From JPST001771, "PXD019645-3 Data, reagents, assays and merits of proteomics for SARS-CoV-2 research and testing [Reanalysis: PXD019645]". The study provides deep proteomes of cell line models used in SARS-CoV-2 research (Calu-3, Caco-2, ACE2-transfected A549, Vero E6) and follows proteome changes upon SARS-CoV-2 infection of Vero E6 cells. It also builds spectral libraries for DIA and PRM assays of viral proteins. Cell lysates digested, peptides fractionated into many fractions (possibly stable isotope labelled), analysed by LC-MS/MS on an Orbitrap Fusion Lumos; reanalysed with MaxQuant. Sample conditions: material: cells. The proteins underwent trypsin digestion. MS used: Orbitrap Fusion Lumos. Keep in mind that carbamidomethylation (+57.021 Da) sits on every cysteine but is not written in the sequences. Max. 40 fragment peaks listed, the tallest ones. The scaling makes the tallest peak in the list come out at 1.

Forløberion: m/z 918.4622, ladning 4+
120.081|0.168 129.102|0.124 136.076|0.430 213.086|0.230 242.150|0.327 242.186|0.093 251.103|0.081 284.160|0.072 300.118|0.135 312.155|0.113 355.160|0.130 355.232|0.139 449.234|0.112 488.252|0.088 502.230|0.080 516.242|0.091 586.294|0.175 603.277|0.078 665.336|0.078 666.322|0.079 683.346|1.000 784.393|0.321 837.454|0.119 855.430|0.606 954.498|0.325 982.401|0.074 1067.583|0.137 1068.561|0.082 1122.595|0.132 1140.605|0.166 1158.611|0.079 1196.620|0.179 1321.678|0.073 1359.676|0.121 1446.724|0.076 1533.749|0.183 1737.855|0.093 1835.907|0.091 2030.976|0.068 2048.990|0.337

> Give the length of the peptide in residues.
33 residues.

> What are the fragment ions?
449.234 y4, 586.294 y5 +H, 683.346 y6 +P, 784.393 y7 +T, 855.430 y8 +A, 954.498 y9 +V, 1067.583 y10 +L, 1196.620 y11 +E, 1359.676 y12 +Y, 1446.724 y13 +S, 1533.749 y14 +S, 1737.855 y16 +GF, 2048.990 y19 +PDV, 242.150 b2 +IQ, 355.232 b3 +L, 1158.611 b10, 1321.678 b11 +Y, 129.102 y1-H2O, 665.336 y6-H2O, 666.322 y6-NH3, 2030.976 y19-H2O, 1140.605 b10-H2O, 1835.907 precursor^2+, 213.086 int(PD), 242.186 int(LK), 251.103 int(SY), 300.118 int(SPD), 312.155 int(PDV), 355.160 int(PEQ), 502.230 int(PEQF), 516.242 int(PDVGF), 603.277 int(PDVGFS), 120.081 immonium F, 136.076 immonium Y

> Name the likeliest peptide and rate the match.
1) IQLKPEQFSSYLTSPDVGFSSYELVATPHNTSK | 0.99